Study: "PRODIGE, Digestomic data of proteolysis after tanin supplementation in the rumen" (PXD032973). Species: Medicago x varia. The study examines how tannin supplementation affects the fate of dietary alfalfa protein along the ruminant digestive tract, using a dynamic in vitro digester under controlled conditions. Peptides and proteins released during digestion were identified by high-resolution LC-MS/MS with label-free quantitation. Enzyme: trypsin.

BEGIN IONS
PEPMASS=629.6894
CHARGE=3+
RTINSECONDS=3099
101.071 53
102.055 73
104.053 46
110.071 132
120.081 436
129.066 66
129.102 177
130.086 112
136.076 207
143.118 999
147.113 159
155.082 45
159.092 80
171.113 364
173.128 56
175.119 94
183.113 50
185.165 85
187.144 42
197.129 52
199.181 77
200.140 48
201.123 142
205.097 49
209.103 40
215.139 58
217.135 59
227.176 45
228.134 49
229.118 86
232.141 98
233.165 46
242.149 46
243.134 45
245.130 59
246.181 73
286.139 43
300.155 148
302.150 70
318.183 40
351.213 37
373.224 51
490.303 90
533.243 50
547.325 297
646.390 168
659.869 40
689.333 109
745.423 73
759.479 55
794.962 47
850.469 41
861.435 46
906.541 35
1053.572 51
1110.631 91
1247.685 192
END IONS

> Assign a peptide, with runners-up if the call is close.
GIEVGLAHGFFLVGPFVK
Match probability: 99%

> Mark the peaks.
[(102.055, "immonium E"), (110.071, "immonium H"), (120.081, "immonium F"), (129.102, "y1-H2O"), (130.086, "y1-NH3"), (143.118, "a2"), (147.113, "y1"), (155.082, "internal-GP"), (171.113, "b2"), (197.129, "y3 2+"), (201.123, "internal-EV-CO"), (205.097, "internal-GF"), (209.103, "internal-AH"), (215.139, "internal-IE-CO"), (217.135, "internal-PF-CO"), (229.118, "internal-EV"), (242.149, "internal-GLA"), (243.134, "internal-IE"), (245.130, "internal-PF"), (246.181, "y2"), (286.139, "internal-EVG"), (300.155, "b3"), (302.150, "internal-GPF"), (490.303, "y4"), (547.325, "y5"), (646.390, "y6"), (659.869, "y12 2+"), (759.479, "y7"), (850.469, "y16-NH3 2+"), (906.541, "y8"), (1110.631, "y10"), (1247.685, "y11")]

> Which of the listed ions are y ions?
y1, y2, y3, y4, y5, y6, y7, y8, y10, y11 and y12.